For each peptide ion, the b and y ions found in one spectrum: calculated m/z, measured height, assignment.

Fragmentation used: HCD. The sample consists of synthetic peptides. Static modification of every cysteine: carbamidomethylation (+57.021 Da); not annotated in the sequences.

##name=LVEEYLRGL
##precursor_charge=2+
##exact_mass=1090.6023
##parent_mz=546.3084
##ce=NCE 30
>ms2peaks
189.123 (20) (y2)
213.160 (300) (b2)
311.190 (30) (y5++)
342.202 (50) (b3)
345.224 (90) (y3)
458.309 (110) (y4)
471.245 (20) (b4)
621.372 (210) (y5)
750.414 (250) (y6)
879.457 (999) (y7)
978.525 (120) (y8)

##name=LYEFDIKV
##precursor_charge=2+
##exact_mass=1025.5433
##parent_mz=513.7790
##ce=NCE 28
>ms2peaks
118.086 (160) (y1)
246.181 (380) (y2)
277.155 (410) (b2)
359.265 (290) (y3)
406.197 (80) (b3)
455.239 (50) (b7++)
474.292 (110) (y4)
621.361 (280) (y5)
668.293 (120) (b5)
750.403 (999) (y6)
909.472 (120) (b7)
913.467 (579) (y7)

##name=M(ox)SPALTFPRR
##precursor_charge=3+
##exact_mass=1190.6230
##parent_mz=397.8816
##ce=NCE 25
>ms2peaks
175.119 (50) (y1)
235.075 (90) (b2)
332.127 (10) (b3)
338.698 (50) (y5++)
395.240 (160) (y6++)
428.273 (30) (y3)
430.759 (240) (y7++)
479.285 (999) (y8++)
522.801 (160) (y9++)
575.341 (10) (y4)
676.389 (20) (y5)